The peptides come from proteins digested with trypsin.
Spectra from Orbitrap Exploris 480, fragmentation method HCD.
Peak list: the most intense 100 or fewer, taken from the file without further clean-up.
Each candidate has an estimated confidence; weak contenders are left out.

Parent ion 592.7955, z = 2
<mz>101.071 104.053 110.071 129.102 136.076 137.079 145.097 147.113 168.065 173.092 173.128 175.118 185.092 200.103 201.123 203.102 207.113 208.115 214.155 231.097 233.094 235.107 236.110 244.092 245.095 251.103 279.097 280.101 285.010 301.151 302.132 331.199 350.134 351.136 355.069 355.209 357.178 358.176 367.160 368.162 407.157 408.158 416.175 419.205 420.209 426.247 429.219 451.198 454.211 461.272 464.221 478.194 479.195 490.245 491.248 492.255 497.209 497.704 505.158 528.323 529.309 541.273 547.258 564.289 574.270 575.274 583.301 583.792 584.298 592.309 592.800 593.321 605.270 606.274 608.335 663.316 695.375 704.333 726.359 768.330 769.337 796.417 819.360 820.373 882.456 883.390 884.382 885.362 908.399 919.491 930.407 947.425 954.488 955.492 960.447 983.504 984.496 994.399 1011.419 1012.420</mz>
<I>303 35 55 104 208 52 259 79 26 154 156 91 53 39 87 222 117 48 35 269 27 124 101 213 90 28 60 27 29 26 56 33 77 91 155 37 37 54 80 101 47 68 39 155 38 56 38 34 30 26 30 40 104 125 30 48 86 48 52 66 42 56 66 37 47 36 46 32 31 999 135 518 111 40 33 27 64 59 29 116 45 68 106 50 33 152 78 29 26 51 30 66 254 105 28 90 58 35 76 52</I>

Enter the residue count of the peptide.
Residues: 11.

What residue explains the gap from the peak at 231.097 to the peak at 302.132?
The residue matching the gap of 71.035 is alanine (A), residue mass 71.037.

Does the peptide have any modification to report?
No modifications to list.

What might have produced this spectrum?
1) TEASTSFTNVK - 99%

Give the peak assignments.
y1-H2O = 129.10, y1 = 147.11, a2 = 203.10, b2 = 231.10, b3 = 302.13, y4 = 461.27, parent-H2O^2+ = 583.79, parent-H2O^2+ M+1 = 584.30, y5 = 608.34, y6 = 695.38, y7 = 796.42, y9 = 954.49, y9 M+1 = 955.49